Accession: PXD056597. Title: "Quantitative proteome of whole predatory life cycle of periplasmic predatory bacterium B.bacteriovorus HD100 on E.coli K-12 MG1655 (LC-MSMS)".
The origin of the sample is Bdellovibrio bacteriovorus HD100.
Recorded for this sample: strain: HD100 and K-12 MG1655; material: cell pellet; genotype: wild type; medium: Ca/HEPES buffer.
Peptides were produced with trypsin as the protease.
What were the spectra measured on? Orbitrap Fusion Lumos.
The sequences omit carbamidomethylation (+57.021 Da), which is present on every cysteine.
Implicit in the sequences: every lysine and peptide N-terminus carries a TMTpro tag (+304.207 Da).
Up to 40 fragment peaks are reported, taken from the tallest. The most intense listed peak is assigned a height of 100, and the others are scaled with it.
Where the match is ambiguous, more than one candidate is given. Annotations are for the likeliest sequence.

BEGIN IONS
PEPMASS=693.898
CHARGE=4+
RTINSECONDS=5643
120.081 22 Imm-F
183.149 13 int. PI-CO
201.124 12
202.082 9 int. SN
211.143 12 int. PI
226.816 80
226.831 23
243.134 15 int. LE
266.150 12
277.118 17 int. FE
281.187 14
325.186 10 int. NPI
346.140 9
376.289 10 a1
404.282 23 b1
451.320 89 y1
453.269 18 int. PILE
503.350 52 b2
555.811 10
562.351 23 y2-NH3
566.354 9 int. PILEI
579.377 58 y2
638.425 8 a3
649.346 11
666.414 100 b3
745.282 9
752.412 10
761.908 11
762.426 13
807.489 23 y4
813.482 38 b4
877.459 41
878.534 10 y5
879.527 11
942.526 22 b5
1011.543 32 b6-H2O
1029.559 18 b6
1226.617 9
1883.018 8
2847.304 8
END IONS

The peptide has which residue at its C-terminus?
Lysine (K).

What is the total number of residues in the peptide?
19 amino acid residues.

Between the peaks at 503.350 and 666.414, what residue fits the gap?
Peak-to-peak difference 163.064; matches tyrosine (Y), residue mass 163.063.

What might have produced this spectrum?
VVYFESVSNPILEIADLQK
Probability correct: 0.99

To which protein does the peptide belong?
Cys/Met metabolism lyase (PLP-dependent) (Bd1386, Q6MN74), residues 165 to 183.